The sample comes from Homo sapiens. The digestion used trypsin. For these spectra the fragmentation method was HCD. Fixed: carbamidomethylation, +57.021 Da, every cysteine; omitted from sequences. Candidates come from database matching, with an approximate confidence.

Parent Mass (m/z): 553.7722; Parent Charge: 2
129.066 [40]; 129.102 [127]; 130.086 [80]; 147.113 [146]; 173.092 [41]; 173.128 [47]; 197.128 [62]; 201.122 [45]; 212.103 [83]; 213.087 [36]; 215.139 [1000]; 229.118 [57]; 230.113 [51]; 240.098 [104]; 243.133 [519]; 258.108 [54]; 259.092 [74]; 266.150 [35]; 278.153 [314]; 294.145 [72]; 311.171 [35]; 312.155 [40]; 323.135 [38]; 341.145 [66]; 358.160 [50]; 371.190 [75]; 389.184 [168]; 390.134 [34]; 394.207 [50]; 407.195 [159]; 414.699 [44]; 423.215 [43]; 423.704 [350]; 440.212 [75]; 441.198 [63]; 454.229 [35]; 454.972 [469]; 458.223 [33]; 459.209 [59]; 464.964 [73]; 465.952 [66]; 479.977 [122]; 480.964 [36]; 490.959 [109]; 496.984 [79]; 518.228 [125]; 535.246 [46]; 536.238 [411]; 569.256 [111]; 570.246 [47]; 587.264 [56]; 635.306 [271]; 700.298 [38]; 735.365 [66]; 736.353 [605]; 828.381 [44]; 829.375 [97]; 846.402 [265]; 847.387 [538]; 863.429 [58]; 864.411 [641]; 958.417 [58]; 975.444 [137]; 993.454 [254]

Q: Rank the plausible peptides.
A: LEQTVEQ[+0.9840]MK - 99%

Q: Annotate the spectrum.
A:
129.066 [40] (none); 129.102 [127] (y1-H2O); 130.086 [80] (y1-NH3); 147.113 [146] (y1); 173.092 [41] (none); 173.128 [47] (internal TV-CO); 197.128 [62] (none); 201.122 [45] (internal TV); 212.103 [83] (internal QT-H2O); 213.087 [36] (none); 215.139 [1000] (a2); 229.118 [57] (internal VE); 230.113 [51] (internal QT); 240.098 [104] (internal EQ-H2O); 243.133 [519] (b2); 258.108 [54] (internal EQ); 259.092 [74] (internal EQ[+0.9840]); 266.150 [35] (none); 278.153 [314] (y2); 294.145 [72] (none); 311.171 [35] (none); 312.155 [40] (none); 323.135 [38] (none); 341.145 [66] (none); 358.160 [50] (internal VEQ[+0.9840]); 371.190 [75] (b3); 389.184 [168] (y3-H2O); 390.134 [34] (internal EQ[+0.9840]M); 394.207 [50] (none); 407.195 [159] (y3); 414.699 [44] (none); 423.215 [43] (none); 423.704 [350] (y7-H2O(2+)); 440.212 [75] (none); 441.198 [63] (none); 454.229 [35] (b4-H2O); 454.972 [469] (none); 458.223 [33] (internal EQTV); 459.209 [59] (internal TVEQ[+0.9840]); 464.964 [73] (none); 465.952 [66] (none); 479.977 [122] (none); 480.964 [36] (none); 490.959 [109] (none); 496.984 [79] (none); 518.228 [125] (y4-H2O); 535.246 [46] (none); 536.238 [411] (y4); 569.256 [111] (none); 570.246 [47] (none); 587.264 [56] (none); 635.306 [271] (y5); 700.298 [38] (none); 735.365 [66] (none); 736.353 [605] (y6); 828.381 [44] (none); 829.375 [97] (none); 846.402 [265] (y7-H2O); 847.387 [538] (y7-NH3); 863.429 [58] (none); 864.411 [641] (y7); 958.417 [58] (none); 975.444 [137] (y8-H2O); 993.454 [254] (y8)

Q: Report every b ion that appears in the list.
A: b2 and b3.

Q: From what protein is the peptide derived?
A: Calcium-binding and coiled-coil domain-containing protein 2 (CALCOCO2, Q13137), residues 282 to 290.